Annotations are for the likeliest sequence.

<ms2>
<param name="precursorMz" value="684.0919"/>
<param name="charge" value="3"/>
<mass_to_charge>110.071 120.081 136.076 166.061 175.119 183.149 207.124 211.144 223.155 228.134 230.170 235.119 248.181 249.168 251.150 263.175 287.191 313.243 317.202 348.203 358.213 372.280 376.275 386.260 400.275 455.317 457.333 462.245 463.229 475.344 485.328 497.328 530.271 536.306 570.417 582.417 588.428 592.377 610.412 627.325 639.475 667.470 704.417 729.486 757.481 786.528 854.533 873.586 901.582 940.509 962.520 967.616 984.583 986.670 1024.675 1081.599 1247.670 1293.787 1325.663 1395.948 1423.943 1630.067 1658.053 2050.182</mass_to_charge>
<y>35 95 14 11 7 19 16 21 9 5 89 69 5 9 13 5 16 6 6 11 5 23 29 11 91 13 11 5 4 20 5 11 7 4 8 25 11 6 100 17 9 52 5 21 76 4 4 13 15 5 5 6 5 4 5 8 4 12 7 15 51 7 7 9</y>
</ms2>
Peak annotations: y4 530.271; y5 627.325; y6 984.583; y9 1293.787; b1 287.191; b2 400.275; b3 497.328; b4 610.412; b5 757.481; b6 854.533; b7 967.616; b9 1423.943; b11 1658.053; a2 372.280; a4 582.417; a5 729.486; a9 1395.948; a11 1630.067; int(LP-CO) 183.149; int(PH-CO) 207.124; int(LP) 211.144; int(HI-CO) 223.155; int(IN) 228.134; int(PH) 235.119; int(HI) 251.150; int(PHI) 348.203; int(PLF) 358.213; int(K(tmt)P) 455.317; int(VK(tmt)) 457.333; int(PHIN) 462.245; int(LVK(tmt)) 570.417; int(K(tmt)PH) 592.377; int(PLVK(tmt)) 667.470; int(PLVK(tmt)PH) 901.582; imm. H 110.071; imm. F 120.081; intact tag 230.170
Call: (tmt)-GLPLFPLVK(tmt)PHINF
Reliability: 0.99
Could also be: none in contention
Modifications: a TMT 6/10/11-plex tag on the N-terminus and a TMT 6/10/11-plex tag on K9 | Elemental formula: C96[13C]8H162N20[15N]2O20 | Calculated monoisotopic mass: 2049.2545 Da | Share of listed intensity explained: 82% | Protein match: Insulin-degrading enzyme (IDE, P14735) | Position in protein: 1001-1014 | Organism: Homo sapiens | Precursor neutral mass: 2049.254 Da

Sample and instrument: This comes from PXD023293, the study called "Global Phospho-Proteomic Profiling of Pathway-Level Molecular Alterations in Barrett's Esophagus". The sample material stems from Homo sapiens. Recorded for this sample: material: esophageal biopsy; multiplexed: Barrett's esophagus, paired adjacent normal and non-Barrett's control biopsies. Digestion of the proteins employed trypsin. Measurements were performed with Q Exactive HF-X as the instrument. Fragment m/z values are singly charged equivalents where a charge could be assigned, and as recorded otherwise.